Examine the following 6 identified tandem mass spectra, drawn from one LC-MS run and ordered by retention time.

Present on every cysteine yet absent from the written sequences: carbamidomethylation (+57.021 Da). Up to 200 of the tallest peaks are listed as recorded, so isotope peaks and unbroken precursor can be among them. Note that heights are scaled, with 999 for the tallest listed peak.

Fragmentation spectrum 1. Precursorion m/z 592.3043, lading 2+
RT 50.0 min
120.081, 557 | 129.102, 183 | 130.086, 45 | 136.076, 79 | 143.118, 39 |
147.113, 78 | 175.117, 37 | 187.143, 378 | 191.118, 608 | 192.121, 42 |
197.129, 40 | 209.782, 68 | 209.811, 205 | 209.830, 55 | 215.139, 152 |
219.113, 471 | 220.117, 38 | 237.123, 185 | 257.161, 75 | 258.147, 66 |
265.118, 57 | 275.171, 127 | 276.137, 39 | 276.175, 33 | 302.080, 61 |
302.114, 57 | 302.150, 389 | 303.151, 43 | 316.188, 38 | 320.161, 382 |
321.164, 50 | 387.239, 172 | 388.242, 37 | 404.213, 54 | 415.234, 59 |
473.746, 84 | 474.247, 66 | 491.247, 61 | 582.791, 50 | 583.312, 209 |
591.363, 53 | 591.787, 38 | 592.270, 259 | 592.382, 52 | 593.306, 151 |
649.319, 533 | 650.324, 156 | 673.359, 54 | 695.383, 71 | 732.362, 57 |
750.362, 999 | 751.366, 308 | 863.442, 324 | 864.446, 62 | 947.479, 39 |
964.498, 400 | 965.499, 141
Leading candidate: AFTITGTSEQK with an M+1 precursor
Confidence: very strong
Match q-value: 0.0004
Fragment matches: 147.113 (y1) | 275.171 (y2) | 404.213 (y3) | 491.247 (y4) | 649.319 (y6) | 750.362 (y7) | 863.442 (y8) | 964.498 (y9) | 219.113 (b2) | 320.161 (b3) | 129.102 (y1-H2O) | 130.086 (y1-NH3) | 257.161 (y2-H2O) | 258.147 (y2-NH3) | 732.362 (y7-H2O) | 947.479 (y9-NH3) | 473.746 (y9-H2O²⁺) | 302.150 (b3-H2O) | 415.234 (b4-H2O) | 191.118 (a2) | 187.143 (int. TI-CO) | 197.129 (int. TI-H2O) | 215.139 (int. TI) | 316.188 (int. TIT) | 120.081 (F immonium) | 192.121 (a2 isotope) | 220.117 (b2 isotope) | 276.175 (y2 isotope) | 303.151 (b3-H2O isotope) | 321.164 (b3 isotope) | 474.247 (y9-H2O²⁺ isotope) | 650.324 (y6 isotope) | 751.366 (y7 isotope) | 864.446 (y8 isotope) | 965.499 (y9 isotope)

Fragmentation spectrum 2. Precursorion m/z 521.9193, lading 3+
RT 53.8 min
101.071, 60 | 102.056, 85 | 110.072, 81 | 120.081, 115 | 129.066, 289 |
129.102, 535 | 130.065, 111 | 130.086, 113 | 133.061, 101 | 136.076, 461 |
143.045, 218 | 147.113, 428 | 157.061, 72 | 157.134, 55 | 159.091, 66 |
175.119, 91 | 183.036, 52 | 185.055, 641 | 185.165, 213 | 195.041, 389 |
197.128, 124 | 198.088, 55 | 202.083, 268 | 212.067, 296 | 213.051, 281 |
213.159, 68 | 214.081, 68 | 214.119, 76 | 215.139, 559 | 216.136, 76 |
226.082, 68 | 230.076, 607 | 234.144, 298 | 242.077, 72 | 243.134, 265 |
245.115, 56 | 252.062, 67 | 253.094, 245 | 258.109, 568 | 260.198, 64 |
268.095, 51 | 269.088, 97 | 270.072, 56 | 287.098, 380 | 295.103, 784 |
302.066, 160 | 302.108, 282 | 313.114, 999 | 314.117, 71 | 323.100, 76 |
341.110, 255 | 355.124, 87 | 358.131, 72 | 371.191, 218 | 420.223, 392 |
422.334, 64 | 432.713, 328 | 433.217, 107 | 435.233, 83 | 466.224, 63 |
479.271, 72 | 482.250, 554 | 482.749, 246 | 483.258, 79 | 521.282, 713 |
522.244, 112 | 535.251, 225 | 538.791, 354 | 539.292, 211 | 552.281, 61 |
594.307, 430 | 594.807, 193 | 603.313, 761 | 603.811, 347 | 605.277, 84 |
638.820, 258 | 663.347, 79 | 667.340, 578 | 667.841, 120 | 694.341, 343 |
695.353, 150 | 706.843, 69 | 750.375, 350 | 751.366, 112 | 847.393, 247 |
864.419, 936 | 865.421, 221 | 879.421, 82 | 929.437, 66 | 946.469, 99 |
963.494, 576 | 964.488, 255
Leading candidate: DNGAEIVNSKDWSK with an M+1 precursor
Confidence: very strong
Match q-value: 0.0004
Fragment matches: 147.113 (y1) | 234.144 (y2) | 420.223 (y3) | 535.251 (y4) | 663.347 (y5) | 750.375 (y6) | 864.419 (y7) | 432.713 (y7²⁺) | 963.494 (y8) | 482.250 (y8²⁺) | 538.791 (y9²⁺) | 603.313 (y10²⁺) | 667.340 (y12²⁺) | 230.076 (b2) | 287.098 (b3) | 358.131 (b4) | 129.102 (y1-H2O) | 130.086 (y1-NH3) | 216.136 (y2-H2O) | 847.393 (y7-NH3) | 946.469 (y8-NH3) | 594.307 (y10-H2O²⁺) | 212.067 (b2-H2O) | 213.051 (b2-NH3) | 269.088 (b3-H2O) | 270.072 (b3-NH3) | 341.110 (b4-NH3) | 202.083 (a2) | 101.071 (int. GA-CO) | 129.066 (int. GA) | 185.165 (int. IV-CO) | 213.159 (int. IV) | 214.119 (int. VN) | 215.139 (int. EI-CO) | 243.134 (int. EI) | 258.109 (int. GAE) | 371.191 (int. GAEI) | 102.056 (E immonium) | 159.091 (W immonium) | 433.217 (y7²⁺ isotope) | 482.749 (y8²⁺ isotope) | 539.292 (y9²⁺ isotope) | 594.807 (y10-H2O²⁺ isotope) | 603.811 (y10²⁺ isotope) | 667.841 (y12²⁺ isotope) | 865.421 (y7 isotope)

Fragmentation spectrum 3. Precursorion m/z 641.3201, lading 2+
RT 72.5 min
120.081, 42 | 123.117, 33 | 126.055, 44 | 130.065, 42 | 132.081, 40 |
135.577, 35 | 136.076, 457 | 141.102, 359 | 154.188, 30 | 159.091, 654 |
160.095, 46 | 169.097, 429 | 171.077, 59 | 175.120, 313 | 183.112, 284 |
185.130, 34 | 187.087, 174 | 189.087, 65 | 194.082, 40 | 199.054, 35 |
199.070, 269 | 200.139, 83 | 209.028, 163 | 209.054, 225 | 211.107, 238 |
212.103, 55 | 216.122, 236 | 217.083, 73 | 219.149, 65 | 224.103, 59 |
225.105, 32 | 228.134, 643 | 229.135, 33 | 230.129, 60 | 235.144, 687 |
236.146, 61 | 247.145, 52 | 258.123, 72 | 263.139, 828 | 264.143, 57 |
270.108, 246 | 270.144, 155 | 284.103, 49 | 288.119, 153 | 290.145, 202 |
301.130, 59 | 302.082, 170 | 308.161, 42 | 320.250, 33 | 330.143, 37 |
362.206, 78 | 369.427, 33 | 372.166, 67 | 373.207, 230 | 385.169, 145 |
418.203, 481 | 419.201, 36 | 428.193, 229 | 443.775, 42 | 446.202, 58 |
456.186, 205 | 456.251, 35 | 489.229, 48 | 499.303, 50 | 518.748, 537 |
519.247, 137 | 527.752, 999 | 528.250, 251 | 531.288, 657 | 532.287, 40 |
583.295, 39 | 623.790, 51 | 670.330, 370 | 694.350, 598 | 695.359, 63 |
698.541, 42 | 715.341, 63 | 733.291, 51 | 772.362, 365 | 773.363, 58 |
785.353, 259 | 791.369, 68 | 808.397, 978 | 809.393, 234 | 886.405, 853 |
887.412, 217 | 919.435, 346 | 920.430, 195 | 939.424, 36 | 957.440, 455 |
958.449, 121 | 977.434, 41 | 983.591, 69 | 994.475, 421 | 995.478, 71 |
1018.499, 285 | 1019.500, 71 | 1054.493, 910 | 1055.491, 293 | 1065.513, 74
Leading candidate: LNPATDSFNFR
Confidence: strong
Fragment matches: 175.120 (y1) | 583.295 (y4) | 670.330 (y5) | 785.353 (y6) | 886.405 (y7) | 957.440 (y8) | 1054.493 (y9) | 527.752 (y9²⁺) | 228.134 (b2) | 419.201 (y3-NH3) | 939.424 (y8-H2O) | 518.748 (y9-H2O²⁺) | 211.107 (b2-NH3) | 308.161 (b3-NH3) | 200.139 (a2) | 270.108 (int. ATD-H2O) | 270.144 (int. PAT) | 288.119 (int. ATD) | 385.169 (int. PATD) | 120.081 (F immonium) | 229.135 (b2 isotope) | 519.247 (y9-H2O²⁺ isotope) | 528.250 (y9²⁺ isotope) | 887.412 (y7 isotope) | 958.449 (y8 isotope) | 1055.491 (y9 isotope)

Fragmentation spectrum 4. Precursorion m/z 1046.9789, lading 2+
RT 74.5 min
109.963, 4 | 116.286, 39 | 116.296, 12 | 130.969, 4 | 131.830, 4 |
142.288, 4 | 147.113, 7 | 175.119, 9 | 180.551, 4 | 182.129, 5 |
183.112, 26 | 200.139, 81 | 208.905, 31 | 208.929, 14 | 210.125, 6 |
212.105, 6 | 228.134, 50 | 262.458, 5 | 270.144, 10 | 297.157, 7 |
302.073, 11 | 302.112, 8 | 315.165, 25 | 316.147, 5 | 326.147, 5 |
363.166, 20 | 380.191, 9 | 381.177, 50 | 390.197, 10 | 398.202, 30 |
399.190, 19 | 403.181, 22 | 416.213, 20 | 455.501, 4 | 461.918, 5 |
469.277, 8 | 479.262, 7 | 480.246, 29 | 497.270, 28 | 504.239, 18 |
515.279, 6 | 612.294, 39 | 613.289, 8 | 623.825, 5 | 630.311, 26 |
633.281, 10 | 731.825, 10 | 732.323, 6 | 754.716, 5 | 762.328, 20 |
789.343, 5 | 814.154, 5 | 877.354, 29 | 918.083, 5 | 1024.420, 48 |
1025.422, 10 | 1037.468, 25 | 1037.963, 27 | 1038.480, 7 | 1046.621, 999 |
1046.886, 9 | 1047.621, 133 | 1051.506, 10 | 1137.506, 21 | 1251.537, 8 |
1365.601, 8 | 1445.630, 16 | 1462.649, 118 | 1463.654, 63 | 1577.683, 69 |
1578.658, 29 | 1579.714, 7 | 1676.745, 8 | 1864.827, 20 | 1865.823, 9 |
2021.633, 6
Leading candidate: QVSTVDPNNLFDEENGGEK with an M+1 precursor
Confidence: very strong
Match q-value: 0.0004
Fragment matches: 147.113 (y1) | 390.197 (y4) | 504.239 (y5) | 633.281 (y6) | 762.328 (y7) | 877.354 (y8) | 1024.420 (y9) | 1137.506 (y10) | 1251.537 (y11) | 1365.601 (y12) | 1462.649 (y13) | 731.825 (y13²⁺) | 1577.683 (y14) | 789.343 (y14²⁺) | 1676.745 (y15) | 1864.827 (y17) | 228.134 (b2) | 315.165 (b3) | 416.213 (b4) | 515.279 (b5) | 630.311 (b6) | 316.147 (y3-NH3) | 1445.630 (y13-NH3) | 210.125 (b2-H2O) | 297.157 (b3-H2O) | 398.202 (b4-H2O) | 399.190 (b4-NH3) | 497.270 (b5-H2O) | 612.294 (b6-H2O) | 613.289 (b6-NH3) | 1051.506 (b10-NH3) | 200.139 (a2) | 1037.468 (parent-H2O²⁺) | 212.105 (int. PN) | 326.147 (int. PNN) | 403.181 (int. STVD) | 732.323 (y13²⁺ isotope) | 1025.422 (y9 isotope) | 1037.963 (parent-H2O²⁺ isotope) | 1463.654 (y13 isotope) | 1865.823 (y17 isotope)

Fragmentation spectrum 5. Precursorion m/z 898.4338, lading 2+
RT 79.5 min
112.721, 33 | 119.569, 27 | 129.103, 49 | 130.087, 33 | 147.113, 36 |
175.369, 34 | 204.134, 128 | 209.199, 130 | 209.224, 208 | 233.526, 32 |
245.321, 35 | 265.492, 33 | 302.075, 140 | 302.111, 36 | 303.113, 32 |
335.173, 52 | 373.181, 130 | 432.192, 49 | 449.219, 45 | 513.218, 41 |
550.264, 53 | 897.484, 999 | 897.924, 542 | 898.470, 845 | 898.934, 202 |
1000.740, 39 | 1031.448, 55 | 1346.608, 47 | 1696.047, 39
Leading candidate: RTDYYANFLTTNMGK with an M+1 precursor
Confidence: very strong
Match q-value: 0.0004
Fragment matches: 147.113 (y1) | 204.134 (y2) | 335.173 (y3) | 449.219 (y4) | 550.264 (y5) | 373.181 (b3) | 1031.448 (b8) | 1346.608 (b11) | 129.103 (y1-H2O) | 130.087 (y1-NH3) | 432.192 (y4-NH3) | 897.924 (parent²⁺) | 303.113 (int. NMG)

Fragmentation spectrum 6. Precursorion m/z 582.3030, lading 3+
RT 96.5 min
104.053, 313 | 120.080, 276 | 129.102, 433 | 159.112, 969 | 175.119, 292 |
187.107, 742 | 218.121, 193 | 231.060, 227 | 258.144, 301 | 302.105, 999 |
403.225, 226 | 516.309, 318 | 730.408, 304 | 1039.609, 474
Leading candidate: DDMGTGKPIVDVILDR with an M+1 precursor
Confidence: strong
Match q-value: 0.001
Fragment matches: 175.119 (y1) | 403.225 (y3) | 516.309 (y4) | 730.408 (y6) | 1039.609 (y9) | 231.060 (b2) | 104.053 (M immonium)

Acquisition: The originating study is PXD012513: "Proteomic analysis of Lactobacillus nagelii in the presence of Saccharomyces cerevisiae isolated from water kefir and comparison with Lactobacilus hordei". Conditions of this sample: organism: Liquorilactobacillus hordei; strain: TMW 1.1822; material: whole culture cells; treatment: none (single culture); time: 10 hour; medium: water kefir medium. Digestion: trypsin. MS/MS on Q Exactive HF, fragmentation by HCD.